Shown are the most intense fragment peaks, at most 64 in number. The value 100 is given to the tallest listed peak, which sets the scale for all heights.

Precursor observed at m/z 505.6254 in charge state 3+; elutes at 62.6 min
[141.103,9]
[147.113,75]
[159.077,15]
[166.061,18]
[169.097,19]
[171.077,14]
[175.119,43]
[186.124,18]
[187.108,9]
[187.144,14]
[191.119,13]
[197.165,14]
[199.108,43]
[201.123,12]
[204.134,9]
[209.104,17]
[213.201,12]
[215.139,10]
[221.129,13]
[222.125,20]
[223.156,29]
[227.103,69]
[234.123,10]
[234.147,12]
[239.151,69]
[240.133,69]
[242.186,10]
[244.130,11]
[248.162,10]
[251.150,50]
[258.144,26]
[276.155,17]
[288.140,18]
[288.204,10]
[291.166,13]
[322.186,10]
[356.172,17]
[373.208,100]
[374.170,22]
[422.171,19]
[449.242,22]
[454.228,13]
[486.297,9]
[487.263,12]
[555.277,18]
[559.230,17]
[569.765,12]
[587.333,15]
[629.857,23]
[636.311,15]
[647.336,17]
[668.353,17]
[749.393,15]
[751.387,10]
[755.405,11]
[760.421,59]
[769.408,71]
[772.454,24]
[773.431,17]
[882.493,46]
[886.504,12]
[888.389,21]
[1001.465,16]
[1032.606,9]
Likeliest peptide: QKPEFLK[Carbamidomethyl]TIPEK (confidence 0.90)
Chemical formula: C70H115N17O20
Explained intensity: 33%
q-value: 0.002
Measured neutral mass: 1513.854 Da
Order not fixed by the main ion series: Q1-K2, P3-E4, F5-L6
Fragment assignments: {"147.113": "y1", "169.097": "b3-NH3²⁺", "187.108": "y3²⁺", "239.151": "b2-H2O", "240.133": "b2-NH3", "258.144": "y2-H2O", "276.155": "y2", "373.208": "y3", "374.170": "int(PEF)", "486.297": "y4", "587.333": "y5", "629.857": "y10²⁺", "772.454": "y6", "1032.606": "y8"}

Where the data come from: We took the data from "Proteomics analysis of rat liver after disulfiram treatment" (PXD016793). Organism: Rattus norvegicus. Proteolytic enzyme: trypsin. MS2 spectra: HCD, acquired on Q Exactive.